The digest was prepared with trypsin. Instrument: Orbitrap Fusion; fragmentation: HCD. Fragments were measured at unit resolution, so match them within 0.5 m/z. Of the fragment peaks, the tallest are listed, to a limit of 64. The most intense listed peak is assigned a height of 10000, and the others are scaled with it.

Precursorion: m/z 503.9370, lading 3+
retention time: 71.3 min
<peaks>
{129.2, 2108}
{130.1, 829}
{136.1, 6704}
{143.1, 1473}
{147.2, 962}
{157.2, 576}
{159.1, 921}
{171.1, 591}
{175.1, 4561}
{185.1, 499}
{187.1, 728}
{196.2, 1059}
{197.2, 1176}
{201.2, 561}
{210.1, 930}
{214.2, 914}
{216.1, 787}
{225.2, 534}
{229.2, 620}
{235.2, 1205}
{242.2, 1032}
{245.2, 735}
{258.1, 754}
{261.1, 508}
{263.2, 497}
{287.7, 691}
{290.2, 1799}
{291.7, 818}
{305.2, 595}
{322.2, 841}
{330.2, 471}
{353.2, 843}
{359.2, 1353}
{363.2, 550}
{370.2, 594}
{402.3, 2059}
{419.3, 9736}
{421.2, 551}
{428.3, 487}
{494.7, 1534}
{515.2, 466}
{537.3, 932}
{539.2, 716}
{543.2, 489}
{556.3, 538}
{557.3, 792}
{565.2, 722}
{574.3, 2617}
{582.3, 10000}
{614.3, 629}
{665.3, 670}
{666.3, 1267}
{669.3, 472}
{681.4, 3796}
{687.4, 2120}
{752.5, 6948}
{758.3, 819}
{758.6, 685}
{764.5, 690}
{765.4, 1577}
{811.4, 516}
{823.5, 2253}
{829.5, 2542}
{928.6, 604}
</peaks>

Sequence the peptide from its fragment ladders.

The precursor's neutral mass is 1508.789 Da, given m/z 503.9370 and charge 3+.

The y series goes from the C-terminus, and its starting value is water plus a proton (19.018):
y1 175.1: +156.1 = R
y2 322.2: +147.1 = F
y3 419.3: +97.1 = P
y4 582.3: +163.0 = Y
y5 681.4: +99.1 = V
y6 752.5: +71.1 = A
y7 823.5: +71.0 = A
Spacing between the final y ion and MH+: 686.3 = an unassigned stretch

b-ion series, N-terminus onward, starting at 1.007 (a proton):
b2 216.1: +215.1 = a gap, perhaps K/Q + S, or N + T
b 574.3: +358.2 = an unassigned stretch
b 687.4: +113.1 = L/I
b 829.5: +142.1 = maybe A + A
b 928.6: +99.1 = V

The steps fix <215.1><358.2>LAAVYPFR, where a mass stands for residues that they leave open. Read L as L or I.

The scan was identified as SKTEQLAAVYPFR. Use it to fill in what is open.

The gap of 215.1 is SK, calculated 215.127.
The gap of 358.2 is TEQ, calculated 358.149.
Whole peptide: calculated 1508.799 Da, measured 1508.789.

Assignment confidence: 99%
Ion assignments: 582.3 y4, 419.3 y3, 752.5 y6, 136.1 imm(Y), 175.1 y1, 681.4 y5, 574.3 b5, 829.5 b8, 823.5 y7, 687.4 b6, 402.3 y3-NH3, 537.3 b10-H2O++, 210.1 y3++, 159.1 b3++, 322.2 y2, 291.7 y4++, 557.3 b5-NH3, 216.1 b2, 287.7 b5++, 928.6 b9, 305.2 y2-NH3, 157.2 y1-H2O, 556.3 b5-H2O, 811.4 b8-H2O, 428.3 b4-H2O